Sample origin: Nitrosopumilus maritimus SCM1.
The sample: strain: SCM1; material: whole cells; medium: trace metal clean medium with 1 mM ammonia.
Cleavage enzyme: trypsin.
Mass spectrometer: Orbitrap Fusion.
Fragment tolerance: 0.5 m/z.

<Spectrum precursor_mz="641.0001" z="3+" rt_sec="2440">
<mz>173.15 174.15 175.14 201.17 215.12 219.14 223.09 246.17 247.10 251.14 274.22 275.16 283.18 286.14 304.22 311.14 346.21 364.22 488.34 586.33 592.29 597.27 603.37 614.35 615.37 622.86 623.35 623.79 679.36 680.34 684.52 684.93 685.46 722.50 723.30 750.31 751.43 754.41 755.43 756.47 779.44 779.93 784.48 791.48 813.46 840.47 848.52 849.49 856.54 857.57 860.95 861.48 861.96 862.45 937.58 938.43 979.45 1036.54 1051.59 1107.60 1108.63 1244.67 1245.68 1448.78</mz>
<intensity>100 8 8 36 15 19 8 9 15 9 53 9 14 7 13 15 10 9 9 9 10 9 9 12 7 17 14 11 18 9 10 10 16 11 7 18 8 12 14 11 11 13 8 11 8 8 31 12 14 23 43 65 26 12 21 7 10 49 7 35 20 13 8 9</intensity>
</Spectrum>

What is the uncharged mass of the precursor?
1919.978 Da, from (m/z − 1.00728) × 3.

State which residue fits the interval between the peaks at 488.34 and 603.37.
That is a gap of 115.03, so it matches aspartate (D) (residue mass 115.03).

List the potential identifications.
{"TVYSLLHGLGNYDVDVR": "99%"}

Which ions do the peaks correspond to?
y1 at 175.14, y2 at 274.22, y4 at 488.34, y5 at 603.37, y8 at 937.58, y10 at 1107.60, y11 at 1244.67, y11²⁺ at 622.86, y12²⁺ at 679.36, y14²⁺ at 779.44, y15²⁺ at 860.95, b2 at 201.17, b3 at 364.22, y5-NH3 at 586.33, b3-H2O at 346.21, a2 at 173.15, y8 M+1 at 938.43, y10 M+1 at 1108.63, y11 M+1 at 1245.68

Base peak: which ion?
m/z 173.15 represents a2, namely the first 2 residues (TV), charge 1+, minus CO.

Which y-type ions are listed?
y1, y2, y4, y5, y8, y10, y11, y12, y14 and y15.

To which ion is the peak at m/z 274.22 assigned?
Peak at m/z 274.22, assigned y2: the last 2 residues (VR), charge 1+.